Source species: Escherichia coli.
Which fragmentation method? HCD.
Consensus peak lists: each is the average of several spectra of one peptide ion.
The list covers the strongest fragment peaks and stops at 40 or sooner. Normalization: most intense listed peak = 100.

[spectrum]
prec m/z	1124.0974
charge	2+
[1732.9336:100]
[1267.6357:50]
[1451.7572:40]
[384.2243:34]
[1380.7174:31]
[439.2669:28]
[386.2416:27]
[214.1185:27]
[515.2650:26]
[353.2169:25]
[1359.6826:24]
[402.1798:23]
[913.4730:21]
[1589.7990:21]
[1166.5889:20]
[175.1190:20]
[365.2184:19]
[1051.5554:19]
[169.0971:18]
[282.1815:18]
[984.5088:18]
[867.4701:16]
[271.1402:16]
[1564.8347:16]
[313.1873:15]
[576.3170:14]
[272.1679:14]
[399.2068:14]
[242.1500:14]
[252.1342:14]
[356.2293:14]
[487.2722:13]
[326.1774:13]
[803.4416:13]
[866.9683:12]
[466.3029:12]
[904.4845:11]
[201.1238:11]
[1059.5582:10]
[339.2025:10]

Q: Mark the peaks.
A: y5 576.3170, y7 +NL 803.4416, y8 +T 904.4845, y9 +F 1051.5554, y10 +D 1166.5889, y11 +T 1267.6357, y12 +I 1380.7174, y13 +A 1451.7572, y14 +L 1564.8347, y16 +PA 1732.9336, y16(2+) 866.9683, b3 +AAA 214.1185, b5 +LG 384.2243, b6 +M 515.2650, b10 867.4701, a5 356.2293, a6 487.2722, PA internal 169.0971, ALG internal 242.1500, PAL internal 282.1815, AALG internal 313.1873, PALA internal 353.2169, LGMP internal 399.2068, PALAI internal 466.3029

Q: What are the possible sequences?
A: AAALGMPALAITDFTNLC(+57.02)GLVK [0.99]

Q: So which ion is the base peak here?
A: At m/z 1732.9336 the ion is y16, which denotes the last 16 residues (PALAITDFTNLCGLVK), charge 1+.

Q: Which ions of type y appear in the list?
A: y5, y7, y8, y9, y10, y11, y12, y13, y14 and y16.